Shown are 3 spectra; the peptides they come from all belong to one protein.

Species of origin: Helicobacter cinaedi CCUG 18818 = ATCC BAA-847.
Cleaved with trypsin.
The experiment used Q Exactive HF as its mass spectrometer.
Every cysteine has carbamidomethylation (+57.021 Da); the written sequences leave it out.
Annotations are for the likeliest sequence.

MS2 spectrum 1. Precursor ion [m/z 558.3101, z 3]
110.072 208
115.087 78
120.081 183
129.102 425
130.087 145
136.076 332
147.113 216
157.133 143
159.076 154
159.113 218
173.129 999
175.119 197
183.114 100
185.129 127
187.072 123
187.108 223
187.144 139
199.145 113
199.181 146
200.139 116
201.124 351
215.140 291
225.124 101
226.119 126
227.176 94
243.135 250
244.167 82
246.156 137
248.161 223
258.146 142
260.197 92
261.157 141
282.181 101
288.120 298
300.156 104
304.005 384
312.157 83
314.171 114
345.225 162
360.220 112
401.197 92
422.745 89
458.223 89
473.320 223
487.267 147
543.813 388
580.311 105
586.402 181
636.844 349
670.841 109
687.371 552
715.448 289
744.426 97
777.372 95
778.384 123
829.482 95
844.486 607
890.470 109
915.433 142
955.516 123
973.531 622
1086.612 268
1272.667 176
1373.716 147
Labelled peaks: {"173.129": "int(SI-CO)", "973.531": "y8", "844.486": "y7", "687.371": "y12^2", "543.813": "y9^2", "201.124": "int(SI)", "636.844": "y11^2", "288.120": "int(TGE)", "215.140": "int(IT)", "715.448": "y6", "1086.612": "y9", "243.135": "int(EL)", "473.320": "y4", "187.108": "b2", "159.113": "a2", "175.119": "y1", "586.402": "y5", "1272.667": "y11", "345.225": "y3", "159.076": "int(TG)", "487.267": "y8^2", "1373.716": "y12", "187.144": "int(IT-CO)", "246.156": "y2", "187.072": "int(GE)", "955.516": "y8-H2O", "300.156": "int(GEL)", "282.181": "b3-H2O", "225.124": "int(EL-H2O)", "183.114": "int(SI-H2O)", "422.745": "y7^2"}
Top candidate: VSITGELEEEIKVAR
Assignment confidence: 99%

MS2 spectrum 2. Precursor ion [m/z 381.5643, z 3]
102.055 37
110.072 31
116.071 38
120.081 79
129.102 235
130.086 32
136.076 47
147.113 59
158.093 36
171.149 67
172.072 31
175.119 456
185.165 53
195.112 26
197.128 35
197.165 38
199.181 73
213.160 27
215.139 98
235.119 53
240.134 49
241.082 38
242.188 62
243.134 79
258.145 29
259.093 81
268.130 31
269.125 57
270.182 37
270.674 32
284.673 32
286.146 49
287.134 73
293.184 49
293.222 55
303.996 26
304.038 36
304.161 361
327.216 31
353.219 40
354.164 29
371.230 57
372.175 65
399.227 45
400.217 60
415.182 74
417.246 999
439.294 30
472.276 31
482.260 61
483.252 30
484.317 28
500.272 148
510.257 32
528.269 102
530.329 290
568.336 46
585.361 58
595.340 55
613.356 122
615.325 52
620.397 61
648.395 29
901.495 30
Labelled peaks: {"417.246": "y3", "175.119": "y1", "304.161": "y2", "530.329": "y4", "500.272": "b4", "613.356": "b5", "215.139": "int(EL-CO)", "259.093": "int(EE)", "243.134": "int(EL)", "287.134": "y2-NH3", "372.175": "int(EEL)", "242.188": "b2", "482.260": "b4-H2O", "400.217": "y3-NH3", "585.361": "a5", "371.230": "b3", "595.340": "b5-H2O", "240.134": "int(KE-H2O)", "353.219": "b3-H2O", "241.082": "int(EE-H2O)", "102.055": "immonium E", "158.093": "y1-NH3", "472.276": "a4", "901.495": "y7", "258.145": "int(KE)", "354.164": "int(EEL-H2O)"}
Top candidate: LKEELLLER
Assignment confidence: 98%

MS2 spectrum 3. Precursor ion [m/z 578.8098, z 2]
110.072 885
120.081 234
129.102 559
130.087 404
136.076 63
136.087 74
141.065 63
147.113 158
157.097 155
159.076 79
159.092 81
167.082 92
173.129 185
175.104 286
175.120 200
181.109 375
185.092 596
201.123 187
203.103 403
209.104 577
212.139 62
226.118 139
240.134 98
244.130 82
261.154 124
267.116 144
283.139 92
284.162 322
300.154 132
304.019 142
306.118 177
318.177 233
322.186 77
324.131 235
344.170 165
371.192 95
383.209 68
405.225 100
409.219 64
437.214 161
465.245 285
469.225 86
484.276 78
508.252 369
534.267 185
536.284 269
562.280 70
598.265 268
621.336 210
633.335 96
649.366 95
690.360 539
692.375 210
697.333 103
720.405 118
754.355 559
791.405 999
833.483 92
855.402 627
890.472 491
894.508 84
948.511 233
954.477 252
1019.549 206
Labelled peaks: {"110.072": "immonium H", "209.104": "b2", "129.102": "y1-H2O", "130.087": "y1-NH3", "181.109": "a2", "508.252": "b5", "465.245": "y4", "536.284": "y5", "324.131": "b3", "120.081": "immonium F", "318.177": "y3", "948.511": "y9", "621.336": "b6", "692.375": "b7", "1019.549": "y10", "306.118": "b3-H2O", "437.214": "b4", "147.113": "y1", "300.154": "int(ADI)", "261.154": "y2", "720.405": "y7", "371.192": "int(ADIA)", "649.366": "y6", "833.483": "y8", "244.130": "y2-NH3", "409.219": "a4"}
Top candidate: HADIAIAFGNK
Assignment confidence: 99%

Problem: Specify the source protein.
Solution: 4-hydroxy-3-methylbut-2-en-1-yl diphosphate synthase (flavodoxin) (ispG, A0AAI8QHU8).

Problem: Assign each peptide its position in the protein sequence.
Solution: VSITGELEEEIKVAR (230-244), HADIAIAFGNK (307-317), LKEELLLER (331-339).

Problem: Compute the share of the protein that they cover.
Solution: 35 of 356 residues, which is 10%.